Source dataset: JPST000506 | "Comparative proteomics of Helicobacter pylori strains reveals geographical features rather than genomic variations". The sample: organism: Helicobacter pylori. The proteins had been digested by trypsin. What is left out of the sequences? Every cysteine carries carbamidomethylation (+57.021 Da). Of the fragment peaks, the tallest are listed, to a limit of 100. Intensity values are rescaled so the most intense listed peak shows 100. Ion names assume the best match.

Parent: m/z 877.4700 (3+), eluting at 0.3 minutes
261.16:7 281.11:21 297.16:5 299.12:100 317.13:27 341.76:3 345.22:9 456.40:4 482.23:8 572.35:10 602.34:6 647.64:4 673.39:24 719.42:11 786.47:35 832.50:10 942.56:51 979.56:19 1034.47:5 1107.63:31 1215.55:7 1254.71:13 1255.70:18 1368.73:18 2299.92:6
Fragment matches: 1107.63 y9, 979.56 y8, 1254.71 y10, 719.42 y6, 832.50 y7, 572.35 y5, 345.22 y3, 482.23 b8-NH3^2
Potential peptides:
1. YKHTSYSLDPAIFQFLFNLGIR [highly likely]
Modifications: none
Formula: C126H184N30O32
Monoisotopic mass: 2629.3693 Da
Share of listed intensity explained: 24%
Bonds covered: 7 of 21
Neutral mass: 2629.388 Da
Peptide ends: one end was not made by the enzyme